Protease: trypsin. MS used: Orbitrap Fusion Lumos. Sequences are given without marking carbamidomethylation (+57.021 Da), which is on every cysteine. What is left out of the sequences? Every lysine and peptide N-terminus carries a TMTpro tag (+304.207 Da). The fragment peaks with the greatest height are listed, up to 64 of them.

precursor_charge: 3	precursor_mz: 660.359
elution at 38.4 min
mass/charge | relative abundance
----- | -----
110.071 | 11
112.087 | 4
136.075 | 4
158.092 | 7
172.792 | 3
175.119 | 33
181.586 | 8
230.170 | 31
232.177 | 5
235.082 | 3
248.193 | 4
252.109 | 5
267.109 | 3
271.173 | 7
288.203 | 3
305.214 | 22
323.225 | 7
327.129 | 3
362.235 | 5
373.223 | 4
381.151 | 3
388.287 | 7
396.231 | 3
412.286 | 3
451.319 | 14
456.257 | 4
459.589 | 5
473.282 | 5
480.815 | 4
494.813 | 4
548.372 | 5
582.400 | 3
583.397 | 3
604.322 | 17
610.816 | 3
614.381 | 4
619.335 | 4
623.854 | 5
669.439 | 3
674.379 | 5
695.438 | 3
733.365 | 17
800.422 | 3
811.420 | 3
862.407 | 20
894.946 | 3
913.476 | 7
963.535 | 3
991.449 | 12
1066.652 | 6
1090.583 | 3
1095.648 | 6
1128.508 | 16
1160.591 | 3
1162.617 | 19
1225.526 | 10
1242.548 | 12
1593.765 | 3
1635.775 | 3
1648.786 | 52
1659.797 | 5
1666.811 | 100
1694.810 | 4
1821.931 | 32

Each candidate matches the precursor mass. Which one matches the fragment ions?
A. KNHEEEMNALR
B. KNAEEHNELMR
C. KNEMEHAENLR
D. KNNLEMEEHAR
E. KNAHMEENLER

The peptide is KNHEEEMNALR (A).

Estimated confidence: almost certain
Fragment ions: y1 at 175.119 | y2 at 288.203 | y4 at 473.282 | y5 at 604.322 | y6 at 733.365 | y7 at 862.407 | y8 at 991.449 | y9 at 1128.508 | y10 at 1242.548 | b3²⁺ at 494.813 | b5²⁺ at 623.854 | y1-NH3 at 158.092 | y2-NH3 at 271.173 | y4-NH3 at 456.257 | y10-NH3 at 1225.526 | internal-NHE at 381.151 | imm. H at 110.071 | imm. R-NH3 at 112.087 | tag ion at 305.214